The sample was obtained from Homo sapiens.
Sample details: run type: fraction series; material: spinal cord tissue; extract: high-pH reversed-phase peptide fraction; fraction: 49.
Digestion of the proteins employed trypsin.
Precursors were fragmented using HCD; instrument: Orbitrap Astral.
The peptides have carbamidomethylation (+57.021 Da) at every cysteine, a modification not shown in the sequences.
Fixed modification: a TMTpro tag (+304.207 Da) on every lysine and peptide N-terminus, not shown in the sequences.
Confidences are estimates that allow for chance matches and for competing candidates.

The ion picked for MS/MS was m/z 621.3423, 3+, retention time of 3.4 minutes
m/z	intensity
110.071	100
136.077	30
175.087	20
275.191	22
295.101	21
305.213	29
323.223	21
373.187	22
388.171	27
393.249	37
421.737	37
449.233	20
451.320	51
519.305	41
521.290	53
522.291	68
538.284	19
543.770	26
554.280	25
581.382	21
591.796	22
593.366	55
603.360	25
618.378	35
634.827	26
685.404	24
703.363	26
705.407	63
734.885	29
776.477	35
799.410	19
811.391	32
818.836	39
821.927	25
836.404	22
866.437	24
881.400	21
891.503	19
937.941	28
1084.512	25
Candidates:
1) VDVSHEDPEVK - high, 99%
Modifications: only the fixed ones
Formula: C69[13C]14H134N16[15N]4O27
Theoretical neutral mass: 1861.0078 Da
Bonds covered: 7 of 10
Stretches of unproven order: V1-D2, P8-V10
Peak identities:
451.320  y1
776.477  y4
891.503  y5
519.305  b2
618.378  b3
705.407  b4
421.737  b5++
543.770  b7++
110.071  H immonium
305.213  tag ion